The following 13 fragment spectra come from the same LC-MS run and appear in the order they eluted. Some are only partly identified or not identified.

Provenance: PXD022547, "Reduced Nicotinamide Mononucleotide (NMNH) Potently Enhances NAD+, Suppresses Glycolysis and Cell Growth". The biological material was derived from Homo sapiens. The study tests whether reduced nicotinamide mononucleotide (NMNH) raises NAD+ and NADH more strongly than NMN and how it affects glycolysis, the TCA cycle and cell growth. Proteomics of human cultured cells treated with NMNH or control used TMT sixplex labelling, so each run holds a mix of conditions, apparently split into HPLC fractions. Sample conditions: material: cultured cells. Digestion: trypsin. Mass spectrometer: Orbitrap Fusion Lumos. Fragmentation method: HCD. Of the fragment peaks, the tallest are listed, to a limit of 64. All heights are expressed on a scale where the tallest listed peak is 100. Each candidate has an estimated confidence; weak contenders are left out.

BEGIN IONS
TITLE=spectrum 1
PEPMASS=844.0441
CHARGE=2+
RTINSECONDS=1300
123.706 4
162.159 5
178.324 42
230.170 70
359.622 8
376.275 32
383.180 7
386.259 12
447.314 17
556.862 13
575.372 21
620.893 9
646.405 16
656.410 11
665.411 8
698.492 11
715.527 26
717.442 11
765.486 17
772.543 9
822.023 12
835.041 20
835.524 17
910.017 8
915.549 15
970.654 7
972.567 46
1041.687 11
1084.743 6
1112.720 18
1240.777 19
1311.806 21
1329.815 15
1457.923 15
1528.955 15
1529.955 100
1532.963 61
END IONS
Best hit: [TMT6plex]-KK[TMT6plex]GPTAAQAK[TMT6plex] (90%); else K[TMT6plex]K[TMT6plex]GPTAAQAK[TMT6plex] (5%)
The site of the modification is ambiguous.
Mods: a TMT 6/10/11-plex tag on the N-terminus, a TMT 6/10/11-plex tag on K2 and a TMT 6/10/11-plex tag on K10 | Formula: C67[13C]12H138N17[15N]3O19 | Intensity explained: 59% | Bond coverage: 8 of 9
Ion assignments, taking the likeliest candidate:
- cleaved tag, 230.170
- y_1, 376.275
- y_2, 447.314
- b_7²⁺, 556.862
- y_3, 575.372
- b_8²⁺, 620.893
- y_4, 646.405
- b_9²⁺, 656.410
- y_9²⁺, 665.411
- b_2-NH3, 698.492
- b_2, 715.527
- y_5, 717.442
- b_3, 772.543
- parent-H2O²⁺, 835.041
- parent-NH3²⁺, 835.524
- y_7, 915.549
- b_5, 970.654
- y_8, 972.567
- b_6, 1041.687
- b_7, 1112.720
- b_8, 1240.777
- b_9, 1311.806
- y_9, 1329.815

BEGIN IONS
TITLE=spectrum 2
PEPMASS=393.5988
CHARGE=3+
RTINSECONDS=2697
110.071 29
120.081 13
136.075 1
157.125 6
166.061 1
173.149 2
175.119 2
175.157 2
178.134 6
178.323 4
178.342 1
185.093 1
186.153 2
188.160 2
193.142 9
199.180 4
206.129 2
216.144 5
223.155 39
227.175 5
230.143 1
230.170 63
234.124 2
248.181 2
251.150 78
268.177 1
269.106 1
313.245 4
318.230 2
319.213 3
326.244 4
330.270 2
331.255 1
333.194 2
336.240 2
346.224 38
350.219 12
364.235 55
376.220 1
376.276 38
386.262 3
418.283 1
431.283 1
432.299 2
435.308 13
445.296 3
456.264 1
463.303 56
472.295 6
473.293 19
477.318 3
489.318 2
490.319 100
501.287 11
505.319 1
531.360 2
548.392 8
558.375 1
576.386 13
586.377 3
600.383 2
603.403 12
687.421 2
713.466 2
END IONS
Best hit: HLIVLINK[TMT6plex] (99%)
Mods: a TMT 6/10/11-plex tag on K8 | Formula: C53[13C]4H100N13[15N]O12 | Intensity explained: 81% | Bond coverage: 6 of 7
Ion assignments:
- imm H, 110.071
- internal LI-CO, 199.180
- a_2, 223.155
- internal LI, 227.175
- cleaved tag, 230.170
- b_2, 251.150
- internal LIV, 326.244
- a_3, 336.240
- b_3-H2O, 346.224
- b_3, 364.235
- y_1, 376.276
- a_4, 435.308
- b_4-H2O, 445.296
- b_4, 463.303
- y_2-NH3, 473.293
- y_2, 490.319
- a_5, 548.392
- b_5-H2O, 558.375
- b_5, 576.386
- y_3-NH3, 586.377
- y_3, 603.403

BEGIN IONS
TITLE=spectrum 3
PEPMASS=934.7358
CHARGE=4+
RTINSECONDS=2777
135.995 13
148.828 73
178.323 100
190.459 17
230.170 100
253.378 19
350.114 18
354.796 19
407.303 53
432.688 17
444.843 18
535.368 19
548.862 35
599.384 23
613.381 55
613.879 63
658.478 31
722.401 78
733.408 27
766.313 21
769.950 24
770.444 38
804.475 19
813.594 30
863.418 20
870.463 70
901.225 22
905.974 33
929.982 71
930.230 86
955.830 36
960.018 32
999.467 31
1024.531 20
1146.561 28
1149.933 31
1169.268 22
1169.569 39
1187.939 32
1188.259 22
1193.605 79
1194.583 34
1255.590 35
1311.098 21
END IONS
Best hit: [TMT6plex]-LLK[TMT6plex]PGEEPSEYTDEEDTK[TMT6plex]DHNK[TMT6plex]QD with an M+2 precursor (90%)
Mods: a TMT 6/10/11-plex tag on the N-terminus, a TMT 6/10/11-plex tag on K3, a TMT 6/10/11-plex tag on K18 and a TMT 6/10/11-plex tag on K22 | Formula: C150[13C]16H261N35[15N]4O57 | Intensity explained: 45% | Bond coverage: 7 of 23
Ion assignments:
- cleaved tag, 230.170
- b_3²⁺, 407.303
- b_6²⁺, 548.862
- b_7²⁺, 613.381
- b_7²⁺ 13C, 613.879
- y_8²⁺, 722.401
- y_4, 733.408
- b_10²⁺, 769.950
- b_10²⁺ 13C, 770.444
- b_3, 813.594
- y_5, 870.463
- parent-NH3⁴⁺, 929.982
- parent-NH3⁴⁺ 13C, 930.230
- y_18-NH3²⁺, 1311.098

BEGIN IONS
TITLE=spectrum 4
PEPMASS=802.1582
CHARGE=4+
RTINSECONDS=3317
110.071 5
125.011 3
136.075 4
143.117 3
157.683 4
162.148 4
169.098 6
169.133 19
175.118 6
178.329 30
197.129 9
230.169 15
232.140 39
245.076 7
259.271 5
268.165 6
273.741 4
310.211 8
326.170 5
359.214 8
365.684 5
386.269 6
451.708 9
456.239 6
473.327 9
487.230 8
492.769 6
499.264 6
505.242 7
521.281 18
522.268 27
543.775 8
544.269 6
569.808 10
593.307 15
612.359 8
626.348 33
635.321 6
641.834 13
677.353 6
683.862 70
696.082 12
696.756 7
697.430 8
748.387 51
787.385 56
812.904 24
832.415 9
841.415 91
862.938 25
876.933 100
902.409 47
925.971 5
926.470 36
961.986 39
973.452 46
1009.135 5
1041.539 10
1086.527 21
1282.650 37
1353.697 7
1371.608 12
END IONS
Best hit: [TMT6plex]-RPETPSSGPLDEEGAVAPVLAN[Deamidated]GHAPYSR with an M+1 precursor (90%)
Mods: a TMT 6/10/11-plex tag on the N-terminus and deamidation on N22 | Formula: C136[13C]4H219N38[15N]O47 | Intensity explained: 82% | Bond coverage: 21 of 28
Ion assignments:
- imm H, 110.071
- imm Y, 136.075
- internal AP, 169.098
- internal PV-CO, 169.133
- y_1, 175.118
- internal PV, 197.129
- cleaved tag, 230.169
- internal DE, 245.076
- internal GPL, 268.165
- internal PVL, 310.211
- internal PLD, 326.170
- y_6²⁺, 365.684
- b_1, 386.269
- y_8²⁺, 451.708
- y_9²⁺, 487.230
- b_7²⁺, 492.769
- y_4-NH3, 505.242
- b_8²⁺, 521.281
- y_4, 522.268
- y_10²⁺, 543.775
- b_9²⁺, 569.808
- y_5, 593.307
- b_3, 612.359
- b_10²⁺, 626.348
- y_12²⁺, 641.834
- y_13²⁺, 677.353
- b_11²⁺, 683.862
- b_12²⁺, 748.387
- y_7, 787.385
- b_13²⁺, 812.904
- b_14-H2O²⁺, 832.415
- b_14²⁺, 841.415
- b_15²⁺, 876.933
- y_8, 902.409
- b_16²⁺, 926.470
- b_17²⁺, 961.986
- y_9, 973.452
- b_8, 1041.539
- y_10, 1086.527
- y_12, 1282.650
- y_13, 1353.697

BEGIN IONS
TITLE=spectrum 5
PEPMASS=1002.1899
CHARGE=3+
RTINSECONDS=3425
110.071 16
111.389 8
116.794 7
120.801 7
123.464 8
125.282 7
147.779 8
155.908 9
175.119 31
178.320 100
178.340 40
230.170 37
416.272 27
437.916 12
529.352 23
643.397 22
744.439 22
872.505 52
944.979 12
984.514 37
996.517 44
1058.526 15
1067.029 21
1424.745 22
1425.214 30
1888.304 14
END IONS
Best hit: [TMT6plex]-SVLNTQPEQTNAGEVASSLSSTEIRR with an M+1 precursor (60%)
Ion assignments:
- y_1, 175.119
- cleaved tag, 230.170
- b_2, 416.272
- b_3, 529.352
- b_4, 643.397
- b_5, 744.439
- b_6, 872.505
- y_18-NH3²⁺, 944.979
- b_11-NH3, 1424.745

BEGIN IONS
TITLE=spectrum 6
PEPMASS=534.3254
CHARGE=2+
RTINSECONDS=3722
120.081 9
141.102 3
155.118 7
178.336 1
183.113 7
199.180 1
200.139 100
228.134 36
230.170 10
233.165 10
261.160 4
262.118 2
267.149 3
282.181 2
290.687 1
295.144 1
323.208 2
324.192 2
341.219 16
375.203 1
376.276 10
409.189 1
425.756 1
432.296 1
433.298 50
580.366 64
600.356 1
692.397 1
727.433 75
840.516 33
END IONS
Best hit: NIIFFGK[TMT6plex] (99%)
Mods: a TMT 6/10/11-plex tag on K7 | Formula: C50[13C]4H83N10[15N]O11 | Intensity explained: 93% | Bond coverage: 5 of 6
Ion assignments:
- imm F, 120.081
- a_2, 200.139
- b_2, 228.134
- cleaved tag, 230.170
- internal IF-CO, 233.165
- internal IF, 261.160
- internal FF-CO, 267.149
- internal FF, 295.144
- b_3-H2O, 323.208
- b_3-NH3, 324.192
- b_3, 341.219
- y_1, 376.276
- y_2, 433.298
- y_3, 580.366
- y_4, 727.433
- y_5, 840.516

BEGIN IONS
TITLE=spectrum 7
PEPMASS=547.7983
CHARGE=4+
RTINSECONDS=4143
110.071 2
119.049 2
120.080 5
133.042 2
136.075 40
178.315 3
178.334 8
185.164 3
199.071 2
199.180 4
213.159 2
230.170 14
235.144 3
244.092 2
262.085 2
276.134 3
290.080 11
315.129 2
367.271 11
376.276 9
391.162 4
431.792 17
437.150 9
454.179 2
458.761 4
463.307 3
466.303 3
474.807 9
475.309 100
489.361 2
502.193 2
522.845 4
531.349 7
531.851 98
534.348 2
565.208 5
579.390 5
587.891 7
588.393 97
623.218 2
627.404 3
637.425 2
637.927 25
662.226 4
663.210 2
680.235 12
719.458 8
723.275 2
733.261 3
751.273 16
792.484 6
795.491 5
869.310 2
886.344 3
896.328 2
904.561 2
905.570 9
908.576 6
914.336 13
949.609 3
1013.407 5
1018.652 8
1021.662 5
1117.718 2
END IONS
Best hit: C[Carbamidomethyl]EFQDAYVLLSEK[TMT6plex]K[TMT6plex] (99%)
Mods: carbamidomethylation on C1, a TMT 6/10/11-plex tag on K13 and a TMT 6/10/11-plex tag on K14 | Formula: C93[13C]8H160N20[15N]2O29S | Intensity explained: 83% | Bond coverage: 12 of 13
Ion assignments:
- imm F, 120.080
- a_1, 133.042
- imm Y, 136.075
- internal VL-CO, 185.164
- internal VL, 213.159
- cleaved tag, 230.170
- internal QD, 244.092
- a_2, 262.085
- internal FQ, 276.134
- b_2, 290.080
- internal QDA, 315.129
- y_2²⁺, 367.271
- y_1, 376.276
- internal FQD, 391.162
- y_3²⁺, 431.792
- b_3, 437.150
- y_4-H2O²⁺, 466.303
- y_4²⁺, 475.309
- y_5-H2O²⁺, 522.845
- y_5²⁺, 531.851
- b_4, 565.208
- y_6-H2O²⁺, 579.390
- y_6²⁺, 588.393
- y_7²⁺, 637.927
- b_5-H2O, 662.226
- b_5-NH3, 663.210
- b_5, 680.235
- y_8²⁺, 719.458
- a_6, 723.275
- b_6-H2O, 733.261
- b_6, 751.273
- a_7, 886.344
- b_7-H2O, 896.328
- b_7, 914.336
- y_4, 949.609
- b_8, 1013.407

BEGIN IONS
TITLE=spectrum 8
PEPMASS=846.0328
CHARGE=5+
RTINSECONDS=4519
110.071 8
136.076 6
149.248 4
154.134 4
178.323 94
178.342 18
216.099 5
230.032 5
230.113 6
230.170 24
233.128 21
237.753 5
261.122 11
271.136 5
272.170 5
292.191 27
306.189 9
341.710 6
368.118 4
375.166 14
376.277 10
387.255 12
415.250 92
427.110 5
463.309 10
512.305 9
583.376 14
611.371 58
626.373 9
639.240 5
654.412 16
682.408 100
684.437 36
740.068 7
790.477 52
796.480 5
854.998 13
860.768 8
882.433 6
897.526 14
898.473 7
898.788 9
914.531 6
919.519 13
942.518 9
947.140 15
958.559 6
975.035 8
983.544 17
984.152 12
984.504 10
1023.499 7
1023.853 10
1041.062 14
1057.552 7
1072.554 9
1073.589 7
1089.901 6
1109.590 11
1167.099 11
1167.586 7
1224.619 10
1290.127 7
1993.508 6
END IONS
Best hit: [TMT6plex]-GQPVAPYNTTQFLMDDHDQEEPDLK[TMT6plex]TGLYSK[TMT6plex] with an M+1 precursor (80%); else [TMT6plex]-GQPVAPYN[Deamidated]TTQFLMDDHDQEEPDLK[TMT6plex]TGLYSK[TMT6plex] (20%)
The extra dalton could be deamidation or an isotope peak.
Ion assignments, taking the likeliest candidate:
- imm H, 110.071
- imm Y, 136.076
- internal NT, 216.099
- internal TQ, 230.113
- cleaved tag, 230.170
- internal PY-CO, 233.128
- internal PY, 261.122
- internal DDH, 368.118
- internal PYN, 375.166
- y_1, 376.277
- a_2, 387.255
- b_2, 415.250
- y_2, 463.309
- b_3, 512.305
- a_4, 583.376
- b_4, 611.371
- y_3, 626.373
- a_5, 654.412
- b_5, 682.408
- y_8²⁺, 684.437
- y_15³⁺, 740.068
- y_10²⁺, 790.477
- y_5, 796.480
- y_11²⁺, 854.998
- y_6, 897.526
- a_7, 914.531
- y_12²⁺, 919.519
- b_7, 942.518
- y_20³⁺, 947.140
- y_13-NH3²⁺, 975.035
- y_13²⁺, 983.544
- y_22³⁺, 1023.499
- y_14²⁺, 1041.062
- y_15²⁺, 1109.590
- y_16²⁺, 1167.099
- y_17²⁺, 1224.619
- y_18²⁺, 1290.127

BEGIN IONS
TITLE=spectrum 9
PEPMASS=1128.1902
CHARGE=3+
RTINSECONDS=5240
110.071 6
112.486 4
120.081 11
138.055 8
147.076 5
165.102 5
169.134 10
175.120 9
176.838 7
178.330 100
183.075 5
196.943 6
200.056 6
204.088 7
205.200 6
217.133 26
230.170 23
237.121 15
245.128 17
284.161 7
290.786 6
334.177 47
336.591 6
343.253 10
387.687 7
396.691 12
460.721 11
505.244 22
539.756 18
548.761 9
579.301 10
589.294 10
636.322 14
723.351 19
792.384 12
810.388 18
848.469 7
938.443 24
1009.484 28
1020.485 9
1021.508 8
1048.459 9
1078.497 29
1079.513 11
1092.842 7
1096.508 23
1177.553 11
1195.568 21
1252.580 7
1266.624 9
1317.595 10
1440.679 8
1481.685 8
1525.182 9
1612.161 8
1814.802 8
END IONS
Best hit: [TMT6plex]-DSFGSSQASVASSQPVSSEMYRDPFGNPFA with an M+1 precursor (85%)
Mods: a TMT 6/10/11-plex tag on the N-terminus | Formula: C144[13C]4H218N37[15N]O51S | Intensity explained: 52% | Bond coverage: 14 of 29
Ion assignments:
- imm F, 120.081
- internal PF-CO, 217.133
- cleaved tag, 230.170
- y_2, 237.121
- internal PF, 245.128
- internal PVS, 284.161
- y_3, 334.177
- y_5, 505.244
- b_3, 579.301
- b_4, 636.322
- b_5, 723.351
- b_6-H2O, 792.384
- b_6, 810.388
- b_7, 938.443
- b_8, 1009.484
- y_9, 1020.485
- b_9-H2O, 1078.497
- b_9, 1096.508
- b_10-H2O, 1177.553
- b_10, 1195.568
- b_11, 1266.624
- b_13, 1440.679

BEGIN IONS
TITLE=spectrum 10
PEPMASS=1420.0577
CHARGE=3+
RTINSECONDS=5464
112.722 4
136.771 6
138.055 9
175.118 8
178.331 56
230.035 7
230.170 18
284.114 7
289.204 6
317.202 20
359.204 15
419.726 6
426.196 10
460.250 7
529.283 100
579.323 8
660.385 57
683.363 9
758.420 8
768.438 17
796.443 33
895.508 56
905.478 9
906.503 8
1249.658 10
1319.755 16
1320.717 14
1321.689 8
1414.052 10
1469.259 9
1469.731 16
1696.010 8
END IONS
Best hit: [TMT6plex]-SPDPGIVPQEAPVGN[Deamidated]SLSELSEENFDGK[TMT6plex]FANLTPSR (50%); else [TMT6plex]-SPDPGIVPQEAPVGNSLSELSEEN[Deamidated]FDGK[TMT6plex]FANLTPSR (35%); else [TMT6plex]-SPDPGIVPQEAPVGNSLSELSEENFDGK[TMT6plex]FANLTPSR with an M+1 precursor (5%)
The extra dalton could be deamidation or an isotope peak.
Ion assignments, taking the likeliest candidate:
- y_1, 175.118
- cleaved tag, 230.170
- a_1, 289.204
- b_1, 317.202
- y_3, 359.204
- internal PQEA, 426.196
- y_4, 460.250
- b_3, 529.283
- y_10²⁺, 660.385
- b_5, 683.363
- y_7, 758.420
- b_6, 796.443
- b_7, 895.508
- y_8, 905.478
- b_10, 1249.658
- y_10, 1319.755
- b_11, 1320.717
- parent-H2O³⁺, 1414.052
- y_25²⁺, 1469.731

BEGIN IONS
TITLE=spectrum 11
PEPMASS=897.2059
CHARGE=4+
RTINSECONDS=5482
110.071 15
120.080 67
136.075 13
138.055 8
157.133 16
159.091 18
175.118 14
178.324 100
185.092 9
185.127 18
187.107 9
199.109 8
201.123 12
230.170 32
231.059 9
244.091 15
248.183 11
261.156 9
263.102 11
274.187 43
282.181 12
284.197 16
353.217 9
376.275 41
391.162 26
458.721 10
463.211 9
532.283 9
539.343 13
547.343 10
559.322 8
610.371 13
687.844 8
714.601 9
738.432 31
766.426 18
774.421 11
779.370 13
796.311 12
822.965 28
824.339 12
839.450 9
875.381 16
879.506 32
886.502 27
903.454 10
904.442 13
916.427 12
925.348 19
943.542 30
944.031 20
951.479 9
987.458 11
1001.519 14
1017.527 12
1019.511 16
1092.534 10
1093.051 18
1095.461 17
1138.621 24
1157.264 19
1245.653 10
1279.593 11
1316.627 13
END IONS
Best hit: [TMT6plex]-DLTQEQTEK[TMT6plex]LLQFQDLTGIESMDQC[Carbamidomethyl]R with an M+1 precursor (90%)
Mods: a TMT 6/10/11-plex tag on the N-terminus, a TMT 6/10/11-plex tag on K9 and carbamidomethylation on C25 | Formula: C146[13C]8H252N38[15N]2O53S2 | Intensity explained: 30% | Bond coverage: 11 of 25
Ion assignments:
- imm F, 120.080
- y_1, 175.118
- cleaved tag, 230.170
- internal FQD, 391.162
- y_3, 463.211
- b_3, 559.322
- b_9²⁺, 766.426
- y_6, 796.311
- b_10²⁺, 822.965
- b_11²⁺, 879.506
- y_7, 925.348
- b_12²⁺, 943.542
- y_9, 1095.461
- b_15²⁺, 1138.621

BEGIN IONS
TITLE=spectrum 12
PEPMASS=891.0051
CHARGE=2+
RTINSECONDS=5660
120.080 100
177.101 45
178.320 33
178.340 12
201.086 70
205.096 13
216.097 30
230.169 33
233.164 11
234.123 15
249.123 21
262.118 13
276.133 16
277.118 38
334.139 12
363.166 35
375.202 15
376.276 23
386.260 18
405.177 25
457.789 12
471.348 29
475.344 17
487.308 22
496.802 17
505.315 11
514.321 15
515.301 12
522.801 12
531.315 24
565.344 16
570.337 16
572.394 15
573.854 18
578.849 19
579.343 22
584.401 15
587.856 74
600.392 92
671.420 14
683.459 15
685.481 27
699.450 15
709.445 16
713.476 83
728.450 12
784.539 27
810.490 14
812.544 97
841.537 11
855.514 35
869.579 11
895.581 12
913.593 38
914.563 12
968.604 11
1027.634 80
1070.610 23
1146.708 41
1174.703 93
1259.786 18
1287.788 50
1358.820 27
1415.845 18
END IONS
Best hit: LK[TMT6plex]EIVTNFLAGFEA (99%)
Mods: a TMT 6/10/11-plex tag on K2 | Formula: C81[13C]4H134N17[15N]O23 | Intensity explained: 74% | Bond coverage: 10 of 13
Ion assignments:
- imm F, 120.080
- internal GF-CO, 177.101
- y_2-H2O, 201.086
- internal GF, 205.096
- internal TN, 216.097
- cleaved tag, 230.169
- internal NF-CO, 234.123
- internal FE-CO, 249.123
- internal NF, 262.118
- internal AGF, 276.133
- internal FE, 277.118
- internal GFE, 334.139
- internal TNF, 363.166
- internal NFL, 375.202
- y_4-H2O, 405.177
- b_2, 471.348
- internal K[TMT6plex]E, 487.308
- b_7-H2O²⁺, 505.315
- b_7²⁺, 514.321
- a_3, 572.394
- b_8-H2O²⁺, 578.849
- b_8-NH3²⁺, 579.343
- b_8²⁺, 587.856
- b_3, 600.392
- a_4, 685.481
- b_4, 713.476
- b_5, 812.544
- b_6-H2O, 895.581
- b_6, 913.593
- b_7, 1027.634
- a_8, 1146.708
- b_8, 1174.703
- a_9, 1259.786
- b_9, 1287.788
- b_10, 1358.820
- b_11, 1415.845

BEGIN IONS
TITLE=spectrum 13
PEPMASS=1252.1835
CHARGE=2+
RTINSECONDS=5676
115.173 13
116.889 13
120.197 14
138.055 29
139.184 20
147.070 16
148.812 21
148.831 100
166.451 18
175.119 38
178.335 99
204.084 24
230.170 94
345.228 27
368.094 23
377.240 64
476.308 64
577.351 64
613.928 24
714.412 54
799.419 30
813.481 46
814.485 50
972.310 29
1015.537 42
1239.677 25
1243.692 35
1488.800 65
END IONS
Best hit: [TMT6plex]-FVTHVSDWGALATISTLEAVR with an M+1 precursor (90%)
Mods: a TMT 6/10/11-plex tag on the N-terminus | Formula: C111[13C]4H181N28[15N]O33 | Intensity explained: 48% | Bond coverage: 8 of 20
Ion assignments:
- y_1, 175.119
- cleaved tag, 230.170
- y_3, 345.228
- b_1, 377.240
- b_2, 476.308
- b_3, 577.351
- b_4, 714.412
- b_5, 813.481
- b_5 13C, 814.485
- b_7, 1015.537